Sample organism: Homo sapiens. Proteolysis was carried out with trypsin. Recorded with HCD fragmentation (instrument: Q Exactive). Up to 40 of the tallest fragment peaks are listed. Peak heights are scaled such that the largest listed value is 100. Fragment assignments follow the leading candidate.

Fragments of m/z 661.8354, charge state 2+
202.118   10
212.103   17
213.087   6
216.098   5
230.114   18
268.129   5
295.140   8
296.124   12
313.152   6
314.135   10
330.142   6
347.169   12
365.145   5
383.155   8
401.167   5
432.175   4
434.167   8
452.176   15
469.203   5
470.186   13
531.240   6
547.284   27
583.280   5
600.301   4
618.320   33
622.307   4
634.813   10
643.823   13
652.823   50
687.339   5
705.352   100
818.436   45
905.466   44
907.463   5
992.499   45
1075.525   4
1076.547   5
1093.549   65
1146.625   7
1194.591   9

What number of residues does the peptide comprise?
The peptide has 13 residues.

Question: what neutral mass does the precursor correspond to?
(m/z − 1.00728) × 2 = 1321.656 Da.

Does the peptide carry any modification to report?
Negative.

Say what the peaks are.
a2 = 202.118; b2-H2O = 212.103; b2-NH3 = 213.087; b2 = 230.114; b3-H2O = 313.152; b3-NH3 = 314.135; y3-NH3 = 330.142; y3 = 347.169; b4-NH3 = 401.167; y5 = 547.284; b6-H2O = 600.301; b6 = 618.320; prec-H2O++ = 652.823; b7-H2O = 687.339; b7 = 705.352; y8 = 818.436; y9 = 905.466; y10 = 992.499; y11-H2O = 1075.525; y11 = 1093.549; y12 = 1194.591

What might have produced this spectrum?
QTTSSLSASLGDR, probability 99%